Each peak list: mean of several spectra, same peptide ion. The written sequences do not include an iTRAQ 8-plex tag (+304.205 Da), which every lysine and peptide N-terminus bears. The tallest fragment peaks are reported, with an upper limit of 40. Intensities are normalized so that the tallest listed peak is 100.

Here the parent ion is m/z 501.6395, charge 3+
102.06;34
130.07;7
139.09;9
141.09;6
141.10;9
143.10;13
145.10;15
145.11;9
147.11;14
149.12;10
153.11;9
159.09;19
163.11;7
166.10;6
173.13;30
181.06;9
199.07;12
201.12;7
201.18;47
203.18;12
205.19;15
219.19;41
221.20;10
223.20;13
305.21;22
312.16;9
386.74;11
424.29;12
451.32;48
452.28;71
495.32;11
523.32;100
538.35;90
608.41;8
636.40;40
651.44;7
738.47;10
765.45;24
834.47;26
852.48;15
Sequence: FALESISK 0.99
Modifications: only the fixed ones; Molecular formula: C55[13C]14H115N15[15N]2O19; Bonds covered: 7 of 7; Taxon: Escherichia coli; Order not fixed by the main ion series: none
Fragment ions:
102.06;34 E immonium
130.07;7 unknown
139.09;9 unknown
141.09;6 unknown
141.10;9 unknown
143.10;13 unknown
145.10;15 unknown
145.11;9 unknown
147.11;14 unknown
149.12;10 unknown
153.11;9 unknown
159.09;19 unknown
163.11;7 unknown
166.10;6 unknown
173.13;30 int. SI-CO
181.06;9 unknown
199.07;12 unknown
201.12;7 int. SI
201.18;47 unknown
203.18;12 unknown
205.19;15 unknown
219.19;41 unknown
221.20;10 unknown
223.20;13 unknown
305.21;22 tag ion
312.16;9 unknown
386.74;11 unknown
424.29;12 a1
451.32;48 y1
452.28;71 b1
495.32;11 a2
523.32;100 b2
538.35;90 y2
608.41;8 a3
636.40;40 b3
651.44;7 y3
738.47;10 y4
765.45;24 b4
834.47;26 b5-H2O
852.48;15 b5

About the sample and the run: The analysed material came from Escherichia coli. How were the ions fragmented? By HCD.